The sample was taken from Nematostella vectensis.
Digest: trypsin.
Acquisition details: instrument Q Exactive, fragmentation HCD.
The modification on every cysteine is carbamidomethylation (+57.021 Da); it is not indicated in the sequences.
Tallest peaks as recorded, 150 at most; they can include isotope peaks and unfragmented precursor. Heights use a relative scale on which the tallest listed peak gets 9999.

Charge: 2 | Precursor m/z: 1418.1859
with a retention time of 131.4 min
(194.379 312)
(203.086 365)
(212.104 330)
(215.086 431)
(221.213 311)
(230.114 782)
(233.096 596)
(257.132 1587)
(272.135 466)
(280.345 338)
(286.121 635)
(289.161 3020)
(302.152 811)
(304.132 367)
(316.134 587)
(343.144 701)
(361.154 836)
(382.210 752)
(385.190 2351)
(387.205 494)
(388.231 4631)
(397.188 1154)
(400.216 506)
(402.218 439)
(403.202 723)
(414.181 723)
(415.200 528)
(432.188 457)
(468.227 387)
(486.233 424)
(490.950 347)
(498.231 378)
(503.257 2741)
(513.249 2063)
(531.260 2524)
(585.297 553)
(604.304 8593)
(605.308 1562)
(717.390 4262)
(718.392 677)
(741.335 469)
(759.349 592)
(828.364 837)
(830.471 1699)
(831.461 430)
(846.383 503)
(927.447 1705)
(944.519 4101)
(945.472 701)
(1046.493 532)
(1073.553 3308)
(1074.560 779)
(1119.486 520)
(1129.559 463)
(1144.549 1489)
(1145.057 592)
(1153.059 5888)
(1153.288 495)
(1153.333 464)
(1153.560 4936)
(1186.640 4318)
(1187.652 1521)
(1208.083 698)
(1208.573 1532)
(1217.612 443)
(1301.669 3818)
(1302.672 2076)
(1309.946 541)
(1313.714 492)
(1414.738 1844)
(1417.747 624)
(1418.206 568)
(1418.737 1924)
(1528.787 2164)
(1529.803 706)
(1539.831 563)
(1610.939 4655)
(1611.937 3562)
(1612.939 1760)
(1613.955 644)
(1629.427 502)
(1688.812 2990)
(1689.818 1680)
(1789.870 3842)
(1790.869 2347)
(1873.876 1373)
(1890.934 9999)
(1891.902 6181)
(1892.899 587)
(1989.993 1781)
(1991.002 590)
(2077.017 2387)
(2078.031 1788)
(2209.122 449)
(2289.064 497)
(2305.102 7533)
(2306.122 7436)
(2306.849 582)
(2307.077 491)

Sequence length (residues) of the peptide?
Residues: 25.

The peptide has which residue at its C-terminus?
Arginine (R).

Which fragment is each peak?
203.086 [int AM]; 212.104 [int TQ-H2O]; 215.086 [int MT-H2O]; 230.114 [int TQ]; 233.096 [int MT]; 272.135 [y2-NH3]; 286.121 [int AMT-H2O]; 289.161 [y2]; 302.152 [b3]; 304.132 [int AMT]; 316.134 [int PMS]; 343.144 [int MTQ-H2O]; 361.154 [int MTQ]; 385.190 [b4-H2O]; 388.231 [y3]; 403.202 [b4]; 415.200 [int PMSV]; 432.188 [int AMTQ]; 486.233 [y4-NH3]; 503.257 [y4]; 513.249 [b5-H2O]; 531.260 [b5]; 604.304 [y5]; 605.308 [y5 13C]; 717.390 [y6]; 718.392 [y6 13C]; 741.335 [b7-H2O]; 759.349 [b7]; 828.364 [b8-H2O]; 830.471 [y7]; 846.383 [b8]; 927.447 [b9-H2O]; 944.519 [y8]; 1046.493 [b10]; 1073.553 [y9]; 1074.560 [y9 13C]; 1144.549 [y20-NH3²⁺]; 1145.057 [y20-NH3²⁺ 13C]; 1153.059 [y20²⁺]; 1153.560 [y20²⁺ 13C]; 1186.640 [y10]; 1187.652 [y10 13C]; 1208.083 [y21-H2O²⁺]; 1208.573 [y21-NH3²⁺]; 1301.669 [y11]; 1302.672 [y11 13C]; 1414.738 [y12]; 1528.787 [y13]; 1529.803 [y13 13C]; 1688.812 [y14]; 1689.818 [y14 13C]; 1789.870 [y15]; 1790.869 [y15 13C]; 1873.876 [b17-H2O]; 1890.934 [y16]; 1989.993 [y17]; 1991.002 [y17 13C]; 2077.017 [y18]; 2078.031 [y18 13C]; 2305.102 [y20]; 2306.122 [y20 13C]

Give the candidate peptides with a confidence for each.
{"VAMTQPMSVTTCNLDLENLITDVNR": "99%"}

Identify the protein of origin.
Coatomer subunit gamma (NEMVEDRAFT_v1g186367, A7S6Q5), residues 314 to 338.